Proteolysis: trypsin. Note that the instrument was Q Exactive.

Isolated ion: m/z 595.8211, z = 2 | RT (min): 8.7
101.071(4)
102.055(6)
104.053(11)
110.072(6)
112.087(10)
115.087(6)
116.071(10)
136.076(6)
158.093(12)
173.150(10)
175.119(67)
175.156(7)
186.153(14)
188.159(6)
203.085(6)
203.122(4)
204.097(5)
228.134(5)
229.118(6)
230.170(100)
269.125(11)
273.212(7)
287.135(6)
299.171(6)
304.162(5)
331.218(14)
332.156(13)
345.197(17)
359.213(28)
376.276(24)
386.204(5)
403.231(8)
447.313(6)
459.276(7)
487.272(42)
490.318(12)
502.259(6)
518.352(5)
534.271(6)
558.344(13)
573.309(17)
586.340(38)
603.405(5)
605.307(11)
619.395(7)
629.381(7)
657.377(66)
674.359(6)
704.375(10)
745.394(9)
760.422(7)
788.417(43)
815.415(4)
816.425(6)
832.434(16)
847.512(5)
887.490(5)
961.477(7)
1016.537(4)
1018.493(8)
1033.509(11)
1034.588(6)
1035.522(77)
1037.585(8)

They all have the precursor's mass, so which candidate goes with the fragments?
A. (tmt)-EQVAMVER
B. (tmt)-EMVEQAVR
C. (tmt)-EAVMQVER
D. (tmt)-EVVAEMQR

A. How many b and y ions match? 14 for A, 4 for B, 8 for C and 4 for D.

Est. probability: 99%
What each peak is: 175.119 = y1, 304.162 = y2, 403.231 = y3, 534.271 = y4, 605.307 = y5, 704.375 = y6, 832.434 = y7, 359.213 = b1, 487.272 = b2, 586.340 = b3, 657.377 = b4, 788.417 = b5, 887.490 = b6, 1016.537 = b7, 158.093 = y1-NH3, 287.135 = y2-NH3, 386.204 = y3-NH3, 815.415 = y7-NH3, 331.218 = a1, 459.276 = a2, 558.344 = a3, 629.381 = a4, 760.422 = a5, 203.085 = internal AM, 228.134 = internal QV, 229.118 = internal VE, 299.171 = internal QVA, 101.071 = immonium Q, 102.055 = immonium E, 104.053 = immonium M, 112.087 = immonium R-NH3, 230.170 = tag ion
Likely interfering peptide: (tmt)-DIDTAAK(tmt) [z=2] - 376.276 = y1, 447.313 = y2, 518.352 = y3, 573.309 = b3, 619.395 = y4, 674.359 = b4, 745.394 = b5, 816.425 = b6, 847.512 = y6